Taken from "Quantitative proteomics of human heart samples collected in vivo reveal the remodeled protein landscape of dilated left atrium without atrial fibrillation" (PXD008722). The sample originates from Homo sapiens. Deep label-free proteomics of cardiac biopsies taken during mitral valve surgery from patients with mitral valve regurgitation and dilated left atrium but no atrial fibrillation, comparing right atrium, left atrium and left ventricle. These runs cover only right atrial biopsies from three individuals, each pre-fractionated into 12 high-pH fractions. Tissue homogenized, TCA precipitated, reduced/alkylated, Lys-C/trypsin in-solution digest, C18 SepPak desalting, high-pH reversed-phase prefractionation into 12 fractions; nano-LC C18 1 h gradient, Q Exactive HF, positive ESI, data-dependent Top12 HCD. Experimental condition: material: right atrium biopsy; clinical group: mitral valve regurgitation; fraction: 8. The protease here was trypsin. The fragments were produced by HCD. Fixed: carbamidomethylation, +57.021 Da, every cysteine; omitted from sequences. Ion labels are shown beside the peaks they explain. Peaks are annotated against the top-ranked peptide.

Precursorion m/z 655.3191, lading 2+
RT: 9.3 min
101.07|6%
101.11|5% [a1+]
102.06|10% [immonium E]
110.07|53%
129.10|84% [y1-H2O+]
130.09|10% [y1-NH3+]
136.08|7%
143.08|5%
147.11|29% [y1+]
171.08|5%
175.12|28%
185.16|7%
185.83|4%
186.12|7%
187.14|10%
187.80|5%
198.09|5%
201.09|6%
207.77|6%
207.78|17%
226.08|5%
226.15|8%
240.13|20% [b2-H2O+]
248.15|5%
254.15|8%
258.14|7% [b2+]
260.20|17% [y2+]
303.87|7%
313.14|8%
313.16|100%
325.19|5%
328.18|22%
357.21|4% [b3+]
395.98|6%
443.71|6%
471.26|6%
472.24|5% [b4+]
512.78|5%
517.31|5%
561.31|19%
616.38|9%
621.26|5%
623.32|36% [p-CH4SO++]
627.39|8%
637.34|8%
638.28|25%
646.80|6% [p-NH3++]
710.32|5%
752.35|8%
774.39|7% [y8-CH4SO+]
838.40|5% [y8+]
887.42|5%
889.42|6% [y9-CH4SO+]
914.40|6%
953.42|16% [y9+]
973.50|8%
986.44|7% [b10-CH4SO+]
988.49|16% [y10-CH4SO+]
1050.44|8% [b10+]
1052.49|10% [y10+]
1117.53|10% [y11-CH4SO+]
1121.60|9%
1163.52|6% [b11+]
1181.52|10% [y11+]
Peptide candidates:
1. KEVDGM[Oxidation]GTSEIK | very strong
Elemental formula: C53H92N14O22S | Share of listed intensity explained: 41% | Cleavages seen: 6 of 11 | Protein: Ryanodine receptor 2 (RYR2, Q92736) | Position in protein: 344-355 | Neutral mass: 1308.624 Da | Residues whose order the peaks leave open: G5-E10